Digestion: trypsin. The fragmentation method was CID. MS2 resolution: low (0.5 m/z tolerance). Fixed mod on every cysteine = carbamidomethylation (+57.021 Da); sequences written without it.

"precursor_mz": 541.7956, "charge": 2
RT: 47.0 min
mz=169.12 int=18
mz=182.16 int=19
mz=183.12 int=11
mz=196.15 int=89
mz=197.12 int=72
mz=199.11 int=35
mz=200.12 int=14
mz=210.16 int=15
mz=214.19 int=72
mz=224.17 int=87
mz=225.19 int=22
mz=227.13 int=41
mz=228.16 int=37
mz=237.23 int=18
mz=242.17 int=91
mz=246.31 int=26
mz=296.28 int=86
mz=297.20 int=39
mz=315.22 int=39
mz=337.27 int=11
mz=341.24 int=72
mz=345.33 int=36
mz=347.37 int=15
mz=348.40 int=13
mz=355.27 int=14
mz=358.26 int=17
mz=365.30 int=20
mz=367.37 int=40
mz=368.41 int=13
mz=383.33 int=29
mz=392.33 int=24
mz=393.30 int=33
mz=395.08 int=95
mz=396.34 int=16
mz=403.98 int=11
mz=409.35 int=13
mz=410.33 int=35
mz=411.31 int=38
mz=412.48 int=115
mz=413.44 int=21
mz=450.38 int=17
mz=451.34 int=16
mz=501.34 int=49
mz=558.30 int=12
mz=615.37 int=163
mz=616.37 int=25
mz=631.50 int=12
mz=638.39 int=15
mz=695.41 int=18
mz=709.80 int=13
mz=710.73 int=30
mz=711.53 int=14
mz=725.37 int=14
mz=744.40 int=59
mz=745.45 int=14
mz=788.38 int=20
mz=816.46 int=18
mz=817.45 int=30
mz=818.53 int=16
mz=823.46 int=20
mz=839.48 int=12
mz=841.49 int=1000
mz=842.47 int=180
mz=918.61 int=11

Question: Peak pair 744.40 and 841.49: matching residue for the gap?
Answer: Observed difference: 97.09. Matching residue: proline (P). Residue mass: 97.05.

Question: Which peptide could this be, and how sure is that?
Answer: QIPENPGTVK
Confidence: firm
Not ruled out: none

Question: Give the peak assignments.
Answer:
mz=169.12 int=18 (unknown)
mz=182.16 int=19 (unknown)
mz=183.12 int=11 (unknown)
mz=196.15 int=89 (unknown)
mz=197.12 int=72 (unknown)
mz=199.11 int=35 (unknown)
mz=200.12 int=14 (unknown)
mz=210.16 int=15 (unknown)
mz=214.19 int=72 (a_2)
mz=224.17 int=87 (b_2-H2O)
mz=225.19 int=22 (unknown)
mz=227.13 int=41 (unknown)
mz=228.16 int=37 (unknown)
mz=237.23 int=18 (unknown)
mz=242.17 int=91 (b_2)
mz=246.31 int=26 (y_2)
mz=296.28 int=86 (unknown)
mz=297.20 int=39 (unknown)
mz=315.22 int=39 (unknown)
mz=337.27 int=11 (unknown)
mz=341.24 int=72 (unknown)
mz=345.33 int=36 (unknown)
mz=347.37 int=15 (unknown)
mz=348.40 int=13 (unknown)
mz=355.27 int=14 (unknown)
mz=358.26 int=17 (unknown)
mz=365.30 int=20 (unknown)
mz=367.37 int=40 (unknown)
mz=368.41 int=13 (unknown)
mz=383.33 int=29 (unknown)
mz=392.33 int=24 (unknown)
mz=393.30 int=33 (unknown)
mz=395.08 int=95 (unknown)
mz=396.34 int=16 (unknown)
mz=403.98 int=11 (unknown)
mz=409.35 int=13 (unknown)
mz=410.33 int=35 (unknown)
mz=411.31 int=38 (unknown)
mz=412.48 int=115 (y_8-H2O^2)
mz=413.44 int=21 (unknown)
mz=450.38 int=17 (unknown)
mz=451.34 int=16 (unknown)
mz=501.34 int=49 (y_5)
mz=558.30 int=12 (unknown)
mz=615.37 int=163 (y_6)
mz=616.37 int=25 (y_6 13C)
mz=631.50 int=12 (unknown)
mz=638.39 int=15 (unknown)
mz=695.41 int=18 (unknown)
mz=709.80 int=13 (unknown)
mz=710.73 int=30 (unknown)
mz=711.53 int=14 (unknown)
mz=725.37 int=14 (unknown)
mz=744.40 int=59 (y_7)
mz=745.45 int=14 (y_7 13C)
mz=788.38 int=20 (unknown)
mz=816.46 int=18 (unknown)
mz=817.45 int=30 (unknown)
mz=818.53 int=16 (unknown)
mz=823.46 int=20 (unknown)
mz=839.48 int=12 (unknown)
mz=841.49 int=1000 (y_8)
mz=842.47 int=180 (y_8 13C)
mz=918.61 int=11 (unknown)

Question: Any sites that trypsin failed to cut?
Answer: Zero missed sites.

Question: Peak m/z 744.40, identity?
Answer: Ion: y_7. m/z: 744.40. Corresponds to the last 7 residues (ENPGTVK), charge 1+.

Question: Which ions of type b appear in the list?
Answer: b2.